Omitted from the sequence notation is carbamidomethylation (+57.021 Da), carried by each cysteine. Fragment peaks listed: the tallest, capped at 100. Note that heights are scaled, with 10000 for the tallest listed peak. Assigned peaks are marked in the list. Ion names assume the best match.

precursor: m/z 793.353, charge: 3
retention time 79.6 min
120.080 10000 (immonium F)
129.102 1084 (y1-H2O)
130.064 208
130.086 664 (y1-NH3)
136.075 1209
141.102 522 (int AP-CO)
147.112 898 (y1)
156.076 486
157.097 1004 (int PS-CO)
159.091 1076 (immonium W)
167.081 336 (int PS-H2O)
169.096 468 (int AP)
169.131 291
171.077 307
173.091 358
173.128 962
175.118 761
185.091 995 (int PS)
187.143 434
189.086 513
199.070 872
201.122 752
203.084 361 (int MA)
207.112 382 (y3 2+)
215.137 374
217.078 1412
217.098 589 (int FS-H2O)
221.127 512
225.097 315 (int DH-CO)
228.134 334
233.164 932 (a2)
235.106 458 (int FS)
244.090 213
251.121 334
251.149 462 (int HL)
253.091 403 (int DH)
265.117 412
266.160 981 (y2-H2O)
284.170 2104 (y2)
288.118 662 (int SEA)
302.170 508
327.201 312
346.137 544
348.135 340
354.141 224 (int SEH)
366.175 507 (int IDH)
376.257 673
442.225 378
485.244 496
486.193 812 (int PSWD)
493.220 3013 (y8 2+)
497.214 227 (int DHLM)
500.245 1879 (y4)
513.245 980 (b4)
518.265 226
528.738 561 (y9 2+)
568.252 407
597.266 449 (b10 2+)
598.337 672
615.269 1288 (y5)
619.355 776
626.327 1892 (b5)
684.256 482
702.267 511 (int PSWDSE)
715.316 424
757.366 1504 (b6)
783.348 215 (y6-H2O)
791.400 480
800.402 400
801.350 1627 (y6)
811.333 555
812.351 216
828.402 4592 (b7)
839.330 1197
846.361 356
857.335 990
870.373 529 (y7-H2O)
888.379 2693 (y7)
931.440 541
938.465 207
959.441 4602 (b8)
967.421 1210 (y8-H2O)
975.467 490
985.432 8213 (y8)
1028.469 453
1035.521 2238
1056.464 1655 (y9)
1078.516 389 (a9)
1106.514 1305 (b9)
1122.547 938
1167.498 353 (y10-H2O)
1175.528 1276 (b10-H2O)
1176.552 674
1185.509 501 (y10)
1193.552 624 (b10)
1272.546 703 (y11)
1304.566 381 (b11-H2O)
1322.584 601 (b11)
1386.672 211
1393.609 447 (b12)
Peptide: FIDHLMAMFSEAPSWDSEHK
Confidence: confident, 99%
Elemental formula: C107H152N26O32S2
Theoretical neutral mass: 2377.0507 Da
Share of listed intensity explained: 72%
Source protein: Tetratricopeptide repeat protein 4 (Ttc4, Q8R3H9)
Species: Mus musculus
Neutral mass: 2377.037 Da
Order not fixed by the main ion series: F1-H4

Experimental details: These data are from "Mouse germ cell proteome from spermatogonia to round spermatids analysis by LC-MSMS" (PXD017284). The sample was sourced from Mus musculus. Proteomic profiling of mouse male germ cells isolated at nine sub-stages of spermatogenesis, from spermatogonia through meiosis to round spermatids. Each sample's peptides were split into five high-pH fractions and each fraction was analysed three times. Recorded for this sample: material: male germ cells; fraction: fraction 4. Enzyme used for proteolysis: trypsin. Precursors were fragmented using HCD; instrument: Q Exactive HF.